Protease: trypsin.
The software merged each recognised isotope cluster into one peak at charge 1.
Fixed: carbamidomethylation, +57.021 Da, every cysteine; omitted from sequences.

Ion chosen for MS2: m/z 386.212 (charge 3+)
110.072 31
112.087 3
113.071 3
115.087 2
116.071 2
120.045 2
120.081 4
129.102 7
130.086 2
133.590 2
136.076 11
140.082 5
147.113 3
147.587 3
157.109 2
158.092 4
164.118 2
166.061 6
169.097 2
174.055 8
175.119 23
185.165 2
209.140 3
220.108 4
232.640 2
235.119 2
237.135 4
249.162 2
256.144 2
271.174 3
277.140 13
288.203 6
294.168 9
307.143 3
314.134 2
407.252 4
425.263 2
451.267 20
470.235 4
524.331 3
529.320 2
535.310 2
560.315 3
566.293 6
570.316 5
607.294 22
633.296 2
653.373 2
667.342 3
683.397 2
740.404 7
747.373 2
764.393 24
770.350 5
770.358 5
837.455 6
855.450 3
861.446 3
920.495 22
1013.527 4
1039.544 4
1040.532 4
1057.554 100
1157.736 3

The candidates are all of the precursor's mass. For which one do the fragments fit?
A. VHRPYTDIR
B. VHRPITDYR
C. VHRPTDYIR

C = VHRPTDYIR. b and y ions with a match: 7 for A, 6 for B and 9 for C.

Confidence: 0.99
Peak identities:
Imm-H	110.072
Imm-R-NH3	112.087
Imm-Y	136.076
y1-H2O	157.109
y1-NH3	158.092
y1	175.119
a2	209.140
b2	237.135
y2-NH3	271.174
y2	288.203
internal HR	294.168
internal PTD	314.134
y3	451.267
internal RPTD	470.235
y4	566.293
y5	667.342
y6-NH3	747.373
y6	764.393
y7	920.495
y8-H2O	1039.544
y8-NH3	1040.532
y8	1057.554